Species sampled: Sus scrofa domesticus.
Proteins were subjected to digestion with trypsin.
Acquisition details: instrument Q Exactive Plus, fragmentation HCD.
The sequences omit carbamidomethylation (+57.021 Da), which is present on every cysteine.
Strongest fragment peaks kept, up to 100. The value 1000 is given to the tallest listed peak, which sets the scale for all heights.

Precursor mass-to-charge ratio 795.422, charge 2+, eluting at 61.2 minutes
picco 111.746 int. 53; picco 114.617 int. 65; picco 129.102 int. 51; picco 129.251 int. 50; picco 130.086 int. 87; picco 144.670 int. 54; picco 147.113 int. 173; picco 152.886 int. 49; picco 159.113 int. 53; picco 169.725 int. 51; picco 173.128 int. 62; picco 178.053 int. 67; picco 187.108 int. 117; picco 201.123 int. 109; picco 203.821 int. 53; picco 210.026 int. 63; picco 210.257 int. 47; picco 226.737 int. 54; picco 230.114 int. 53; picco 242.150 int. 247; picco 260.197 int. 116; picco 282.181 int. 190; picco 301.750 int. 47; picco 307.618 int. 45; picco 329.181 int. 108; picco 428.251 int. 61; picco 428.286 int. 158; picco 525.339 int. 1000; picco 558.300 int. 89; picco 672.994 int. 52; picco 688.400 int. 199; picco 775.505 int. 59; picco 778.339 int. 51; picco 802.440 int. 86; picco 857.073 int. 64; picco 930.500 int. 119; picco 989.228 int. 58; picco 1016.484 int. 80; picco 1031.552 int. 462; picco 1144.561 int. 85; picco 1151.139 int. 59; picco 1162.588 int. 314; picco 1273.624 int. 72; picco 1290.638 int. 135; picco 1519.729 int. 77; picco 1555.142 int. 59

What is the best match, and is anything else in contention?
VSIQMTQNYPPAIK
ID confidence: almost certain, 99%

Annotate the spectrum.
129.102 y1-H2O, 130.086 y1-NH3, 147.113 y1, 159.113 a2, 173.128 int. SI-CO, 187.108 b2, 201.123 int. SI, 230.114 int. TQ, 242.150 int. IQ, 260.197 y2, 282.181 b3-H2O, 329.181 int. SIQ, 428.251 b4, 428.286 y4, 525.339 y5, 688.400 y6, 802.440 y7, 930.500 y8, 1031.552 y9, 1162.588 y10, 1273.624 y11-NH3, 1290.638 y11

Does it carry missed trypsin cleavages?
None.

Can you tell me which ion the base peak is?
m/z 525.339 is assigned as y5, that is, the last 5 residues (PPAIK), charge 1+.